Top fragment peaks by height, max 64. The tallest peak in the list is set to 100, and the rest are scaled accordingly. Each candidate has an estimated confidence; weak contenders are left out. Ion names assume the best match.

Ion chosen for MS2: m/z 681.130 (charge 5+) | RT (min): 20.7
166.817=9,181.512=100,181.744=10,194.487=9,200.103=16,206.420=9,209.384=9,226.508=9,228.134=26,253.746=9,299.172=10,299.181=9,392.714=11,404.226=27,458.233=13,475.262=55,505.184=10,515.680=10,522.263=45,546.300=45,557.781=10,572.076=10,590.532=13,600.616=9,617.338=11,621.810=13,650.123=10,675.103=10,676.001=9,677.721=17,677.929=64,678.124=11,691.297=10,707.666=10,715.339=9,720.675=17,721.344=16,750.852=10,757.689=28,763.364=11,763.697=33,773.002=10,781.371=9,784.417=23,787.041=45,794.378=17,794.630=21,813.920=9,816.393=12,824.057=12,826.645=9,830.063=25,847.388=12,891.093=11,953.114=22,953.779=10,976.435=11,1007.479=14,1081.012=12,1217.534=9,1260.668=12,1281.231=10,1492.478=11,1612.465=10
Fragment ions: [(228.134, "b(2)"), (299.172, "b(3)"), (392.714, "b(7)++"), (404.226, "y(3)"), (458.233, "b(8)++"), (475.262, "y(4)"), (522.263, "b(9)++"), (546.300, "y(5)"), (557.781, "b(10)++"), (617.338, "y(6)"), (621.810, "b(11)++"), (677.721, "parent-NH3^5"), (715.339, "y(7)-NH3"), (720.675, "y(20)+++"), (763.364, "y(21)+++"), (784.417, "b(7)"), (787.041, "y(22)+++"), (847.388, "y(8)"), (976.435, "y(9)")]
Proposed peptide: VQAKLDEMQAQFDAAMAHKQALEDDAAATQR, probability 90%
Mods: none
Elemental formula: C142H229N43O50S2
Intensity explained: 37%
Bonds covered: 13 of 30
Stretches of unproven order: V1-Q2, K4-E7, F12-L22, T29-R31

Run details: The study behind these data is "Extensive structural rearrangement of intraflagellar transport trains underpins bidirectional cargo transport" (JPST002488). Sample source (organism): Chlamydomonas reinhardtii. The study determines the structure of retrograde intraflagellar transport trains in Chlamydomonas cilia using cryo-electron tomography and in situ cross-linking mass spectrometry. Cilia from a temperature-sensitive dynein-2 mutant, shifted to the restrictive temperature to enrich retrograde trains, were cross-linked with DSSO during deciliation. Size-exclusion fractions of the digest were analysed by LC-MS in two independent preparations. Sample conditions: strain: CC-4422 (dhc1b-3, mt+); genotype: dhc1b-3 temperature-sensitive dynein-2 heavy chain mutant; material: cilia; treatment: 34 °C for 10 hours, in situ DSSO cross-linking; medium: Tris-acetate-phosphate (TAP); extract: DSSO cross-linked peptides, size exclusion chromatography fraction; fraction: SEC A4. Protease used: trypsin. Which instrument? Orbitrap Eclipse.